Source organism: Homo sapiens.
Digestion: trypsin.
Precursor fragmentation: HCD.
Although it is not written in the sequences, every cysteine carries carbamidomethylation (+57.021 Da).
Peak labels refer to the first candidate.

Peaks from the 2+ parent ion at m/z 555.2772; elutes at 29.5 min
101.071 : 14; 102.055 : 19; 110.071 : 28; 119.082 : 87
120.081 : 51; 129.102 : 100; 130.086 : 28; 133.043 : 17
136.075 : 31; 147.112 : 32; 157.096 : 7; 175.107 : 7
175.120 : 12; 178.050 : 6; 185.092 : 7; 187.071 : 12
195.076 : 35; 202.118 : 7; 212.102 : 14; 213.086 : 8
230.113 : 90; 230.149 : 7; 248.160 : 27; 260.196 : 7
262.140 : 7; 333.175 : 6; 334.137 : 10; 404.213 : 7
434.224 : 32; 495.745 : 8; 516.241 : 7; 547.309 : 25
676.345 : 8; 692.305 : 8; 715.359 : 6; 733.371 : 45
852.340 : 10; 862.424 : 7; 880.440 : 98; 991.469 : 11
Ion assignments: y1 +K at 147.11; y2 +T at 248.16; y4 +GE at 434.22; y5 +I at 547.31; y6 +E at 676.35; y7 +G at 733.37; y8 +F at 880.44; b2 +TQ at 230.11; y1-H2O at 129.10; y1-NH3 at 130.09; y2-H2O at 230.15; y7-H2O at 715.36; y8-H2O at 862.42; y9-NH3 at 991.47; y9-H2O^2 at 495.75; b2-H2O at 212.10; b2-NH3 at 213.09; a2 at 202.12; internal GE at 187.07; internal FGE at 334.14; imm Q at 101.07; imm E at 102.06; imm F at 120.08
Assignment: TQFGEIGETK
ID confidence: 0.99
Modifications: none
Elemental formula: C48H76N12O18
Matched intensity: 69%
Protein match: Outer dynein arm-docking complex subunit 4 (ODAD4, Q96NG3)
Position in protein: 652-661
Species: Homo sapiens
Precursor neutral mass: 1108.540 Da